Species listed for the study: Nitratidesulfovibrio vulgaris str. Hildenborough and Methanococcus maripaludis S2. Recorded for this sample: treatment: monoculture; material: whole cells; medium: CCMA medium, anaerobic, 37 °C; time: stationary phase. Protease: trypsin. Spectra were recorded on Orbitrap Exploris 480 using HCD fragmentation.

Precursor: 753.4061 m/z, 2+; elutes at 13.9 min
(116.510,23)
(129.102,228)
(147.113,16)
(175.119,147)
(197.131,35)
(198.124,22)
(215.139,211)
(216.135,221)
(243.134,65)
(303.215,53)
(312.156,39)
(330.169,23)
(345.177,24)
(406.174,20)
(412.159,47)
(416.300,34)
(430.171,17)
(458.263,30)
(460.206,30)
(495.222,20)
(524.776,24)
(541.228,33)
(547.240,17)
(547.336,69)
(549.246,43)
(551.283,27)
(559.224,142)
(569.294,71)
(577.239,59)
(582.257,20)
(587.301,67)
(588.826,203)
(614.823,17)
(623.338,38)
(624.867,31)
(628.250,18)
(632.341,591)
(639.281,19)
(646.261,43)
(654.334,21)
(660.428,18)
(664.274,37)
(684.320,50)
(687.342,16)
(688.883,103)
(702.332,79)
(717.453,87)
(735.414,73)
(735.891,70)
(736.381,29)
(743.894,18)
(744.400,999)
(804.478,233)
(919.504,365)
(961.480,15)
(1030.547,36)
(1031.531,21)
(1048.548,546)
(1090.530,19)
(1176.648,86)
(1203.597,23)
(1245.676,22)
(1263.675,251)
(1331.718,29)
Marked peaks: 175.12 = y1 +R, 303.22 = y2 +K, 416.30 = y3 +I, 547.34 = y4 +M, 660.43 = y5 +L, 717.45 = y6 +G, 804.48 = y7 +S, 919.50 = y8 +D, 1048.55 = y9 +E, 524.78 = y9(2+), 1176.65 = y10 +K, 588.83 = y10(2+), 1263.68 = y11 +S, 632.34 = y11(2+), 688.88 = y12(2+) +I, 243.13 = b2 +EI, 330.17 = b3 +S, 458.26 = b4 +K, 587.30 = b5 +E, 702.33 = b6 +D, 1203.60 = b11, 1030.55 = y9-H2O, 1031.53 = y9-NH3, 1245.68 = y11-H2O, 623.34 = y11-H2O(2+), 312.16 = b3-H2O, 569.29 = b5-H2O, 684.32 = b6-H2O, 215.14 = a2, 744.40 = p-H2O(2+), 198.12 = internal SK-H2O, 216.14 = internal SK, 345.18 = internal SKE, 460.21 = internal SKED
Proposed peptide: EISKEDSGLMIKR
Confidence in the match: very strong, 99%
Other possibilities: none
Molecular formula: C63H112N18O22S; Monoisotopic mass: 1504.7919 Da; Species: Methanococcus maripaludis